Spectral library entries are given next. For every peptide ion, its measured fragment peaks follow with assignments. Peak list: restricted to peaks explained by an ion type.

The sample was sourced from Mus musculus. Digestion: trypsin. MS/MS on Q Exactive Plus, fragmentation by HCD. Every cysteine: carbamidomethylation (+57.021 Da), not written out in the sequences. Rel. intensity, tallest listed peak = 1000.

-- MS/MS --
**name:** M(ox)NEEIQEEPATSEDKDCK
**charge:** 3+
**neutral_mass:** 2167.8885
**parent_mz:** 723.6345
Ion m/z|Rel. Int.|label
169.10|123|internal PA
198.09|108|b2-64
240.10|67|internal QE-18
241.08|225|internal EE-18
242.15|162|internal IQ
245.06|123|b2-17
258.11|196|internal QE
259.09|187|internal EE
262.09|420|b2
270.14|97|internal PAT
307.14|658|y2
327.13|106|b3-64
353.18|69|internal EIQ-18
369.14|94|internal QEE-18
371.19|102|internal EIQ
374.10|110|b3-17
387.15|152|internal QEE
391.13|337|b3
422.17|94|y3
500.23|75|internal EEIQ
503.14|105|b4-17
520.17|413|b4
550.27|214|y4
566.75|73|y10-18^2+
575.75|398|y10^2+
601.25|78|internal PATSED
605.26|69|a5
616.22|87|b5-17
631.28|95|y11-18^2+
633.25|231|b5
665.29|146|y5
759.83|79|y13-18^2+
760.32|135|y13-17^2+
794.33|131|y6
826.36|119|b7-64
881.37|391|y7
982.41|464|y8
1002.37|78|b8-17
1019.39|82|b8
1053.45|178|y9
1132.49|132|y10-18
1150.50|1000|y10
1261.54|69|y11-18
1279.54|117|y11
1408.59|127|y12
How sure: 0.99

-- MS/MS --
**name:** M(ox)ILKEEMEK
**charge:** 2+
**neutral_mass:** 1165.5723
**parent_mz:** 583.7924
Ion m/z|Rel. Int.|label
84.04|140|Imm-E-18
84.08|616|Imm-K-17
86.10|781|Imm-L/I
102.06|148|Imm-E
104.05|166|Imm-M
129.10|874|y1-18
130.09|472|y1-17
147.11|601|y1
197.13|225|b2-64
233.13|1000|a2
242.19|44|internal LK
258.14|248|y2-18
261.13|369|b2
276.15|198|y2
374.21|293|b3
407.20|135|y3
518.23|124|y4-18
519.17|41|internal EEME
536.24|141|y4
551.79|263|p-64^2+
647.27|198|y5-18
665.28|343|y5
793.37|425|y6
906.46|780|y7
956.47|35|b8-64
1020.48|57|b8
How sure: 0.99

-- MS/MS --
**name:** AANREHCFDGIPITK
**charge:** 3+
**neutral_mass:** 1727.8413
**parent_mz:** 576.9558
Ion m/z|Rel. Int.|label
120.08|378|Imm-F
129.10|730|y1-18
130.09|429|y1-17
133.04|324|Imm-C(cam)
143.08|88|b2
147.11|536|y1
230.15|217|y2-18
248.16|737|y2
312.19|228|internal PIT
340.17|155|b6^2+
420.18|256|b7^2+
458.30|1000|y4
542.27|179|b5
551.23|227|b9^2+
579.74|719|b10^2+
628.40|179|y6
636.28|329|b11^2+
651.33|191|a6
679.33|691|b6
743.43|231|y7
890.50|146|y8
1158.48|153|b10
1271.57|251|b11
How sure: 0.99